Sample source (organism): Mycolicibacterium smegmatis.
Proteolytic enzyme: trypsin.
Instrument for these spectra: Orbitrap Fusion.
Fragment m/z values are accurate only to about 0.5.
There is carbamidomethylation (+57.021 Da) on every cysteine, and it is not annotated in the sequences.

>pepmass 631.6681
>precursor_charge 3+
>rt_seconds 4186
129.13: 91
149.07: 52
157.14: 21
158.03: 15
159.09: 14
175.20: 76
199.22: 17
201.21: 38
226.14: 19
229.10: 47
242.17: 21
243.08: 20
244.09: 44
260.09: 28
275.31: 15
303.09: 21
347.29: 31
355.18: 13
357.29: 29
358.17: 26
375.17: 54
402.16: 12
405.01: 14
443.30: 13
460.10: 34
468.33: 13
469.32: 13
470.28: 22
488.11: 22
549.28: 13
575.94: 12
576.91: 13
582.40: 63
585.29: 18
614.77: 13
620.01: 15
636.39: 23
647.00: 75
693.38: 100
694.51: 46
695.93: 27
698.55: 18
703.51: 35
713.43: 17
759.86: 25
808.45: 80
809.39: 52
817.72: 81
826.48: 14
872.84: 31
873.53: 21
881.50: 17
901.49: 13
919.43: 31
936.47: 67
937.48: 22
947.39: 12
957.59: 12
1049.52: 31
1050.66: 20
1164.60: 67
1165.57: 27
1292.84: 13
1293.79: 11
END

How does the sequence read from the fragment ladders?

Precursor m/z = 631.6681, charge = 3+, neutral mass = 1891.982 Da.

Take water plus a proton (19.018) as the start and read the y series from the C-terminus:
y1 175.20: +156.18 = R
y2 303.09: +127.89 = K/Q
y3 402.16: +99.07 = V
y4 549.28: +147.12 = F
y5 636.39: +87.11 = S
y6 693.38: +56.99 = G
y7 808.45: +115.07 = D
y8 936.47: +128.02 = K/Q
y9 1049.52: +113.05 = L/I
y10 1164.60: +115.08 = D
y11 1292.84: +128.24 = K/Q
Going from the last y ion to the whole peptide (MH+): 600.15 = residues not identified by this step

b ions read from the N-terminal end; the starting point is a proton (1.007):
b2 260.09: +259.08 = a mass that would fit C(+57.02) + V, or K/Q + M
b3 375.17: +115.08 = D
b4 488.11: +112.94 = L/I
b? 957.59: +469.48 = residues not identified by this step

b 488.11 plus y 1292.84 differs from the neutral mass plus two protons by 113.05 = L/I

Result: <259.08>DLL(K/Q)DL(K/Q)DGSFV(K/Q)R, incomplete where a mass is shown. L is written for L/I.

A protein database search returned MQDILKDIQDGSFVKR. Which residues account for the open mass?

MQ accounts for the 259.08 gap (calc. 259.099).
Total: 1891.983 Da calculated, 1891.982 Da from the precursor.

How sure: secure, 99%
Ion assignments: y1+ 175.20 | y2+ 303.09 | y3+ 402.16 | y4+ 549.28 | y4++ 275.31 | y5+ 636.39 | y6+ 693.38 | y7+ 808.45 | y7++ 405.01 | y8+ 936.47 | y9+ 1049.52 | y10+ 1164.60 | y11+ 1292.84 | y11++ 647.00 | y12++ 703.51 | y13++ 759.86 | y14++ 817.72 | y15++ 881.50 | b2+ 260.09 | b3+ 375.17 | b4+ 488.11 | b8+ 957.59 | y1-H2O+ 157.14 | b2-H2O+ 242.17 | b7-H2O+ 826.48 | y6++ or a3+ 347.29 | b8-H2O++ or b4-H2O+ 470.28 | y6+ iso1 694.51 | y7+ iso1 809.39 | y8+ iso1 937.48 | y9+ iso1 1050.66 | y10+ iso1 1165.57 | y11+ iso1 1293.79